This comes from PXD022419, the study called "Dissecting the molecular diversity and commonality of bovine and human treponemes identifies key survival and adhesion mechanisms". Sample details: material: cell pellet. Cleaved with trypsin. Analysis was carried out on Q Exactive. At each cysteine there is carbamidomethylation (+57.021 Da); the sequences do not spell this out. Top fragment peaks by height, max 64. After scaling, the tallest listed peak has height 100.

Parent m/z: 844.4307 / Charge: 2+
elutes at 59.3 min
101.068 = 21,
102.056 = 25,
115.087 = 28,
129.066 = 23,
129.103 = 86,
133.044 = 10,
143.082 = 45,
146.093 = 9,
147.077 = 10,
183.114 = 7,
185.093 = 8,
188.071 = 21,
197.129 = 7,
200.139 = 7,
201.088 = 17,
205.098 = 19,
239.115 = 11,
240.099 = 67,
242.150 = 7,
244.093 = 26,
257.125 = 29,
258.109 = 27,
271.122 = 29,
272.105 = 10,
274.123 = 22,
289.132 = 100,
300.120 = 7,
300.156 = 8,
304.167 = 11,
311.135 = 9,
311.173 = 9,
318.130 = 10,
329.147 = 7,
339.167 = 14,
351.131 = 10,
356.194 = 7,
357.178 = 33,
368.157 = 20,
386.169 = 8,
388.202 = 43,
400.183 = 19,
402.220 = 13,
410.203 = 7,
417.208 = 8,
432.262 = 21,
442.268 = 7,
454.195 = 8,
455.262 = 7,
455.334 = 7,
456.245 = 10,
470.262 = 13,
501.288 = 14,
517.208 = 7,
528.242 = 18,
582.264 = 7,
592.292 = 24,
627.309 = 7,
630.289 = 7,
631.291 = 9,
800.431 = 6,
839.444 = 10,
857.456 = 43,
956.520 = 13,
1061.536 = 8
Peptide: AAEQQVGGELICKVW [99%]
Modifications: only the fixed ones
Chemical formula: C74H118N20O23S
Monoisotopic mass: 1686.8399 Da
Explained intensity: 20%
Bonds covered: 8 of 14
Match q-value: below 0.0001
Source protein: Small ribosomal subunit protein uS8 (rpsH, A0A0B7GXN3)
Precursor neutral mass: 1686.847 Da
Residues whose order the peaks leave open: E3-Q4, G7-I11
Fragment matches: 205.098 is y(1); 304.167 is y(2); 432.262 is y(3); 592.292 is y(4); 143.082 is b(2); 400.183 is b(4); 528.242 is b(5); 627.309 is b(6); 115.087 is a(2); 102.056 is E immonium; 133.044 is C(cam) immonium